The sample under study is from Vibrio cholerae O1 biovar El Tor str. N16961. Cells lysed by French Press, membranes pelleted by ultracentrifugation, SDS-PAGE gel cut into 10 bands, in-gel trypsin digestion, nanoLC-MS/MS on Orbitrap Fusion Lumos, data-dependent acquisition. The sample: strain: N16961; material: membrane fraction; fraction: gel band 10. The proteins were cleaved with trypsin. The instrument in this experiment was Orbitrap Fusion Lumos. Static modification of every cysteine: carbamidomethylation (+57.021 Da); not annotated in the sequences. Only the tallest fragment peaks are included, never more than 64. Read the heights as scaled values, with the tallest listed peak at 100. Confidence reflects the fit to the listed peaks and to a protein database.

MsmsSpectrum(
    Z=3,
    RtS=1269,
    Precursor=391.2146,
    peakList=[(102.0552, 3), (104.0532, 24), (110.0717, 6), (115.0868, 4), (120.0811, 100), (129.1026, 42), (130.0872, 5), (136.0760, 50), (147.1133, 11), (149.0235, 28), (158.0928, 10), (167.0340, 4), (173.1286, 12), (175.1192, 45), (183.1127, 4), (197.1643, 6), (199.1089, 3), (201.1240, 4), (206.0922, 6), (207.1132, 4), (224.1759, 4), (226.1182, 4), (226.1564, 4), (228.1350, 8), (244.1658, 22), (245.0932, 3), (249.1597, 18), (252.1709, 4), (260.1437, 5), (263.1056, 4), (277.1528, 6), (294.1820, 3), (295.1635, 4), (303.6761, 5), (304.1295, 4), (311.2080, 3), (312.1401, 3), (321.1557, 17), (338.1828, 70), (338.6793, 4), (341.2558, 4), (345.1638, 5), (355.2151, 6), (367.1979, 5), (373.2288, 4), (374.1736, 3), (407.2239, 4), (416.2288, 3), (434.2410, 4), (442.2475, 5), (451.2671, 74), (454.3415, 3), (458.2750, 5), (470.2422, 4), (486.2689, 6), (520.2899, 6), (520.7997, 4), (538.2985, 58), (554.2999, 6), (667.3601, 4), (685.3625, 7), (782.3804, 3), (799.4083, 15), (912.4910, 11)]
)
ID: MKLNFSLYR, 0.99
PTMs: none; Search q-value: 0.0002; Taxon: Vibrio cholerae; Precursor neutral mass: 1170.622 Da; Order not shown by the fragments: none
Fragment annotation: 104.0532 immonium M, 120.0811 immonium F, 136.0760 immonium Y, 158.0928 y(1)-NH3, 173.1286 internal-SL-CO, 175.1192 y(1), 183.1127 internal-SL-H2O, 201.1240 internal-SL, 228.1350 internal-LN, 249.1597 internal-LY-CO, 260.1437 b(2), 277.1528 internal-LY, 321.1557 y(2)-NH3, 338.1828 y(2), 355.2151 b(3)-H2O, 373.2288 b(3), 434.2410 y(3)-NH3, 451.2671 y(3), 470.2422 b(4)-NH3, 520.2899 y(4)-H2O, 520.7997 y(8)++, 538.2985 y(4), 667.3601 y(5)-H2O, 685.3625 y(5), 782.3804 y(6)-NH3, 799.4083 y(6), 912.4910 y(7)